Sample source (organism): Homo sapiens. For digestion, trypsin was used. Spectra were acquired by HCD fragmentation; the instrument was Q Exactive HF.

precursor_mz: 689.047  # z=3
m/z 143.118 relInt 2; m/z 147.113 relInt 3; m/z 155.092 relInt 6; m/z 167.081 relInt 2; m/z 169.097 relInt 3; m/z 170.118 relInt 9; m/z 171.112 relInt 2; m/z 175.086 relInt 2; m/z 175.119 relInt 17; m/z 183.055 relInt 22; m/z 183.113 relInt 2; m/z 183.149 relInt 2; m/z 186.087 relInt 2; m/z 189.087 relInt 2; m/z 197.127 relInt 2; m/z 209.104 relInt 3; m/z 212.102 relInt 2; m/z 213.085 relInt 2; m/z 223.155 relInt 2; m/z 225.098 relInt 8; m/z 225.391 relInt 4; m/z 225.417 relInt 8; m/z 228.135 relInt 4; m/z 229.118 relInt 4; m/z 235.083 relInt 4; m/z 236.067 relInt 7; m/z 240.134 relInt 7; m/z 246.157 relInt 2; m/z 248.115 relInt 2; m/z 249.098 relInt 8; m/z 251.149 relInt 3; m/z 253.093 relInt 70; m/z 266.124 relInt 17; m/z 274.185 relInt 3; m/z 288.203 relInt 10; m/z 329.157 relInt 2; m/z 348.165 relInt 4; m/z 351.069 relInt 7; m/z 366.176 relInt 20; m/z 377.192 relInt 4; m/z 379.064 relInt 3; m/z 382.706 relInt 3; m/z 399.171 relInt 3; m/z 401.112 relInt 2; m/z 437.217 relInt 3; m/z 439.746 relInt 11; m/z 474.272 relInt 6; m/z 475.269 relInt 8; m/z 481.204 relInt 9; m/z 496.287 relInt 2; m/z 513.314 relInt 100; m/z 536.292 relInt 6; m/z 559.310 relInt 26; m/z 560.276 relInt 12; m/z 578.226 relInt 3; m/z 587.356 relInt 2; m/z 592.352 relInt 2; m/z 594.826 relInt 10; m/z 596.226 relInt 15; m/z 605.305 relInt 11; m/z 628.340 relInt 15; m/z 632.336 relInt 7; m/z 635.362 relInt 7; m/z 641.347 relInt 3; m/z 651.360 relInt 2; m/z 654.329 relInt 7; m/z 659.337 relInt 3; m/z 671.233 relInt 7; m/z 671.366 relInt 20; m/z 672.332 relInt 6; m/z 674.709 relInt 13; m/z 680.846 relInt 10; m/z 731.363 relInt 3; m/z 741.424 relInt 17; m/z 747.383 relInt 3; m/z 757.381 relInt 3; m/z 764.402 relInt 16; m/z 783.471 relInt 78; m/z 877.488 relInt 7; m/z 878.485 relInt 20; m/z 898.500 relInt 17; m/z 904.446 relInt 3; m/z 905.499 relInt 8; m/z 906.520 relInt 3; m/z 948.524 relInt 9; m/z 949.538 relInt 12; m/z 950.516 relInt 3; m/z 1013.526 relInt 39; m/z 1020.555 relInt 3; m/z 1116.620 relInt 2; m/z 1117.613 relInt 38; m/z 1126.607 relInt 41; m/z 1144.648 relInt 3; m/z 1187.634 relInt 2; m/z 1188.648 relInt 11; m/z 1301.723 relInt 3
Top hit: HQK[Carbamyl]VVEIAPAAHLDPQLR
Estimated probability: 85%
Not ruled out: none
PTMs: carbamylation on K3
Formula: C91H149N29O26
Monoisotopic mass: 2064.1229 Da
Intensity explained: 45%
Bond coverage: 14 of 17
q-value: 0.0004
Source protein: Pyruvate carboxylase, mitochondrial (PC, P11498)
Taxon: Homo sapiens
Observed mass: 2064.119 Da
Fragment annotation: 169.10 [internal AP], 175.12 [y1], 209.10 [internal AH], 213.09 [internal DP], 223.16 [internal HL-CO], 229.12 [internal VE], 240.13 [internal APA], 248.12 [b2-H2O], 249.10 [b2-NH3], 251.15 [internal HL], 266.12 [b2], 288.20 [y2], 366.18 [internal HLD], 377.19 [internal PAAH], 382.71 [b6(2+)], 439.75 [y7(2+)], 475.27 [y8(2+)], 496.29 [y4-NH3], 513.31 [y4], 536.29 [b4], 559.31 [y10(2+)], 594.83 [y11(2+)], 605.31 [internal PAAHLD], 628.34 [y5], 635.36 [b5], 651.36 [y12(2+)], 741.42 [y6], 747.38 [b6-NH3], 764.40 [b6], 877.49 [b7], 878.49 [y7], 948.52 [b8], 1020.56 [y9], 1116.62 [b10], 1117.61 [y10], 1188.65 [y11], 1301.72 [y12]